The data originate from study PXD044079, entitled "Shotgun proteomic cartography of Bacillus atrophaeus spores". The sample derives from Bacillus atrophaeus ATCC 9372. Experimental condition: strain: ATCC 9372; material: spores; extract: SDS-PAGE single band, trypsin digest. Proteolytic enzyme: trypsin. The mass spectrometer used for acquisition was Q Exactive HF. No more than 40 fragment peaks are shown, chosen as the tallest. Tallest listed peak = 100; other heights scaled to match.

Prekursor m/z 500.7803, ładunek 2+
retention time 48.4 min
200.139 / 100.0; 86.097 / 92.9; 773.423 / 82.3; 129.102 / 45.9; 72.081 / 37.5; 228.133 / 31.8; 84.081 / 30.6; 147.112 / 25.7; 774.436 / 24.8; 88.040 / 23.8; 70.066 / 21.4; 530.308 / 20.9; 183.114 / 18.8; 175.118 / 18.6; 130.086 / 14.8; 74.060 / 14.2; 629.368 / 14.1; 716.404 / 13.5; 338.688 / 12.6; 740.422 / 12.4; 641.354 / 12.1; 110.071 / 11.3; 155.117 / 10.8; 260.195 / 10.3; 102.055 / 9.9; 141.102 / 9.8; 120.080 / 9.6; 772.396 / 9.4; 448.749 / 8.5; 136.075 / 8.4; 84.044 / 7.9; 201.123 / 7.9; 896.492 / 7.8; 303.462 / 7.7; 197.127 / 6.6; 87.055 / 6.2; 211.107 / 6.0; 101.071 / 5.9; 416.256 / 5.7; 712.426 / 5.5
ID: NLGSVNIQR (very strong, 99%)
Error: -0.1 ppm
Bonds covered: 6 of 8
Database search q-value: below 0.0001
Source protein: serine-type D-Ala-D-Ala carboxypeptidase (BATR1942_10815, A0ABM5LZE6)
Observed mass: 999.546 Da
Residues the ladder does not order: N1-L2, I7-Q8
Peak identities: 72.08 imm. V; 84.04 imm. Q-NH3; 86.10 imm. L/I; 87.06 a1; 101.07 imm. Q; 175.12 y1; 200.14 a2; 211.11 b2-NH3; 228.13 b2; 416.26 y3; 530.31 y4; 629.37 y5; 716.40 y6; 773.42 y7